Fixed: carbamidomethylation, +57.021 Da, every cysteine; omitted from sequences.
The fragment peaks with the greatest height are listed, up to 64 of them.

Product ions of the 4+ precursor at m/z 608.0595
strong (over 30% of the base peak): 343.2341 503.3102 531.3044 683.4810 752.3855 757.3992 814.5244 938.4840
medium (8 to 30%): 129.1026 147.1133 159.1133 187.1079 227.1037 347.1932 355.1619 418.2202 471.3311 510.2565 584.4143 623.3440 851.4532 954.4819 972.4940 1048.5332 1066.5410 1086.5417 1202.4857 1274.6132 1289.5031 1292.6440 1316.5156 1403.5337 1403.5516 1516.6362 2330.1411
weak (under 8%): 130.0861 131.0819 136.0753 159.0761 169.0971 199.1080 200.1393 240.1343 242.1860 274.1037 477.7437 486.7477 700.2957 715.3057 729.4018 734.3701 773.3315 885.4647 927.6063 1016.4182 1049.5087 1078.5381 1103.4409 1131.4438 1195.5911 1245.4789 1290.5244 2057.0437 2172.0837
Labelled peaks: 147.1133 y1, 343.2341 y3, 471.3311 y4, 584.4143 y5, 683.4810 y6, 814.5244 y7, 927.6063 y8, 2057.0437 y18, 2172.0837 y19, 1086.5417 y19++, 2330.1411 y21, 187.1079 b2, 129.1026 y1-H2O, 130.0861 y1-NH3, 169.0971 b2-H2O, 240.1343 b3-H2O, 355.1619 b4-H2O, 159.1133 a2, 274.1037 SAD internal
ID: VSADDEWRN(deam)GAGENIMVIKPVK
Probability: 75%
Alternative assignments: VSADDEWRNGAGEN(deam)IMVIKPVK (10%)
Too few site-determining ions to place the modification firmly.
From protein: RNA polymerase II-associated protein 3 (LOC113502366, A0A7E5WHS3)

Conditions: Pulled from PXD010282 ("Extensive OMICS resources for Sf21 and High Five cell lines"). The study's record names Spodoptera frugiperda and Trichoplusia ni. Experimental condition: strain: High Five; material: cells; extract: tryptic peptides, high pH reversed-phase prefractionated; method: MaxQuant Andromeda peak list, HCD FTMS. For digestion, trypsin was used. These are deconvoluted peaks, so an ion of higher charge, the precursor included, can appear at its 1+ m/z.